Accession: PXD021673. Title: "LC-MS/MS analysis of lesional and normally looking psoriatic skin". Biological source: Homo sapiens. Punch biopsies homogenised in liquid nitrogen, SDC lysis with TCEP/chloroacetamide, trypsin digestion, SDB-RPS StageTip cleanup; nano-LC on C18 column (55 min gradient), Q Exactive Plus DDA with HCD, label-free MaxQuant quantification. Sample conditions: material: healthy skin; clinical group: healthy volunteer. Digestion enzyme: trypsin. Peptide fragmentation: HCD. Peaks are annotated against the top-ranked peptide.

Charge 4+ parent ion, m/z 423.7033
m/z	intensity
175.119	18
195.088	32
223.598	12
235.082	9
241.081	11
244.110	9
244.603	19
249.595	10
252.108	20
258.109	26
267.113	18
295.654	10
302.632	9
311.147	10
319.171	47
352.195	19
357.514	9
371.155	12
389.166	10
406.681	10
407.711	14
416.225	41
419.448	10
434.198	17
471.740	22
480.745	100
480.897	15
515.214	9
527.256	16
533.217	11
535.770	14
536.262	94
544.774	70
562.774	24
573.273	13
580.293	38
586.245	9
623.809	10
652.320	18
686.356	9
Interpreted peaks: y1 = 175.119; b3++ = 195.088; b4++ = 223.598; b2-NH3 = 235.082; b2 = 252.108; b5-H2O++ = 258.109; b5++ = 267.113; y5++ = 295.654; b6++ = 302.632; y3 = 319.171; y6++ = 352.195; b3-H2O = 371.155; b3 = 389.166; y7-NH3++ = 407.711; y7++ = 416.225; p-NH3++++ = 419.448; y4 = 434.198; y8-H2O++ = 471.740; y8++ = 480.745; y13+++ = 480.897; b5-H2O = 515.214; b5 = 533.217; y9-H2O++ = 535.770; y9-NH3++ = 536.262; y9++ = 544.774; y5-NH3 = 573.273; y10++ = 580.293; b6-H2O = 586.245; y11++ = 623.809; y12++ = 652.320; y6-NH3 = 686.356
Assignment: NHHGSAQEQLRDGSR
Certainty: 0.99
Monoisotopic mass: 1690.7884 Da
Bond coverage: 12 of 14
Source protein: Filaggrin (FLG, P20930)
Organism: Homo sapiens